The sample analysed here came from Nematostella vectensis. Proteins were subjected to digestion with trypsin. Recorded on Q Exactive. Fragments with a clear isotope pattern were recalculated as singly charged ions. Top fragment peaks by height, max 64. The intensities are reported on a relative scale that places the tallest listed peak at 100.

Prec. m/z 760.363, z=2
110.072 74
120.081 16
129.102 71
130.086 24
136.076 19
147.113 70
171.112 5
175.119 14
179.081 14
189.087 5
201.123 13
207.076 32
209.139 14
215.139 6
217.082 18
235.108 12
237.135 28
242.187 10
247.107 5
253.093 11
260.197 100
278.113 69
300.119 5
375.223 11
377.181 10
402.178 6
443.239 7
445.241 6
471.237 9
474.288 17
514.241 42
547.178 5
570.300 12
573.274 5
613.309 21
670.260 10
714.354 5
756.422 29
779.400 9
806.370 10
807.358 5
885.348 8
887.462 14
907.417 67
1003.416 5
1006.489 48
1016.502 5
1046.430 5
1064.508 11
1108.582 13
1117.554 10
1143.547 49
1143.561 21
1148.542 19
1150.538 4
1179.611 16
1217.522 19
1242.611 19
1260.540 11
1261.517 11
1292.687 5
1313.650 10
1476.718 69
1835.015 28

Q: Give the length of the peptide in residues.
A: A total of 13 residues.

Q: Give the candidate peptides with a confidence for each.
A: {"[+43.0058]-YAVHVTC[+57.0215]GDVDIK": "90%"}

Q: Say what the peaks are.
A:
- immonium H, 110.072
- y1-H2O, 129.102
- y1-NH3, 130.086
- immonium Y, 136.076
- y1, 147.113
- int(AV), 171.112
- a1, 179.081
- int(VT), 201.123
- b1, 207.076
- int(VH-CO), 209.139
- int(VH), 237.135
- y2-H2O, 242.187
- y2, 260.197
- b2, 278.113
- y3, 375.223
- b3, 377.181
- y4, 474.288
- b4, 514.241
- b5, 613.309
- b6, 714.354
- y7, 806.370
- y8, 907.417
- y9, 1006.489
- b9, 1046.430
- y10, 1143.547
- y11, 1242.611
- b11, 1260.540
- y12, 1313.650

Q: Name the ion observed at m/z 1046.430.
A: m/z 1046.430 is assigned as b9, that is, the first 9 residues (YAVHVTCGD), charge 1+.

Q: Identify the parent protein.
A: Calponin-homology (CH) domain-containing protein (NEMVEDRAFT_v1g239614, A7RNL3), residues 1072 to 1084.